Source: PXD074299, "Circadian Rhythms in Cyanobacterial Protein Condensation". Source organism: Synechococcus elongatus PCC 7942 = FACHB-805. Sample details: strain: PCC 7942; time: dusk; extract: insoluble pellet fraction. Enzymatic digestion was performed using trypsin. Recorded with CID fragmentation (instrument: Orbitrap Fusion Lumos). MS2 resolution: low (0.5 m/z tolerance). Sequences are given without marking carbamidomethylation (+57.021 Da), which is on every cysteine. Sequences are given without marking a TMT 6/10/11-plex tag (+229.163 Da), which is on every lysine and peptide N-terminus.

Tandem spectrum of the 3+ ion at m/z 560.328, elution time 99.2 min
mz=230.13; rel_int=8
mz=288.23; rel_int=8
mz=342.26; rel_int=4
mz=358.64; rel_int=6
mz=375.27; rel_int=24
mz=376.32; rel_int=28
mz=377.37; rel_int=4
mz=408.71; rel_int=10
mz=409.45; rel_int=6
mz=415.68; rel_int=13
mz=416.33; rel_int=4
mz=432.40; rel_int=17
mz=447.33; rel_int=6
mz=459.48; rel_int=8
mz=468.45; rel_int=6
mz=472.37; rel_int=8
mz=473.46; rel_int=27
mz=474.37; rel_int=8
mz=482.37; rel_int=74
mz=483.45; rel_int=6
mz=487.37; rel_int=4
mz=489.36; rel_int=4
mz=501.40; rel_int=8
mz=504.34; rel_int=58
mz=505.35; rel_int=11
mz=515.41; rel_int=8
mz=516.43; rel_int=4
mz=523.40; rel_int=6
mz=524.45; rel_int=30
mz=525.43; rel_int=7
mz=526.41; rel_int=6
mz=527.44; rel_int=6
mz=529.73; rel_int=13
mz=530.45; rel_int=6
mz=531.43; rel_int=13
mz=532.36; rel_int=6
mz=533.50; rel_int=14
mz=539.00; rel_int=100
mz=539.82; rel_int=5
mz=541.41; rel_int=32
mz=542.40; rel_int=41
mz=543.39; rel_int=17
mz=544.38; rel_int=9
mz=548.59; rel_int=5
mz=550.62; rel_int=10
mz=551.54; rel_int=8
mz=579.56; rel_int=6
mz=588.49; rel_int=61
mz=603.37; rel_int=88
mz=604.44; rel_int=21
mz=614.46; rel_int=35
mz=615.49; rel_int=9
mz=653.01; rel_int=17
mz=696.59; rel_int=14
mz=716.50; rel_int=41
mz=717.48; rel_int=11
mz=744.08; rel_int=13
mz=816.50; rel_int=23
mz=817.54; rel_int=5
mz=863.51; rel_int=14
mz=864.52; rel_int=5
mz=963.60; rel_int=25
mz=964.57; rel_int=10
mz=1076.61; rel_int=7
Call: GLTLW[+15.9949]FLVESIR
Confidence: 0.90
Theoretical neutral mass: 1677.9657 Da | Intensity explained: 70% | Cleavages seen: 8 of 11 | Precursor neutral mass: 1677.962 Da | Residues whose order the peaks leave open: G1-T3, I11-R12
Peak labels:
539.00: b7^2
603.37: y5
482.37: b6^2
588.49: b8^2
504.34: y4
716.50: y6
614.46: b4
524.45: y8-H2O^2
473.46: b6-H2O^2 or a3
963.60: b6
375.27: y3
816.50: b5
604.44: y5 M+1
653.01: b9^2
432.40: y7^2
533.50: y8^2
863.51: y7
696.59: b10^2
744.08: b11-H2O^2
505.35: y4 M+1
717.48: y6 M+1
964.57: b6 M+1
615.49: b4 M+1
501.40: b3
288.23: y2
1076.61: b7
579.56: b8-H2O^2
864.52: y7 M+1
817.54: b5 M+1
487.37: y4-NH3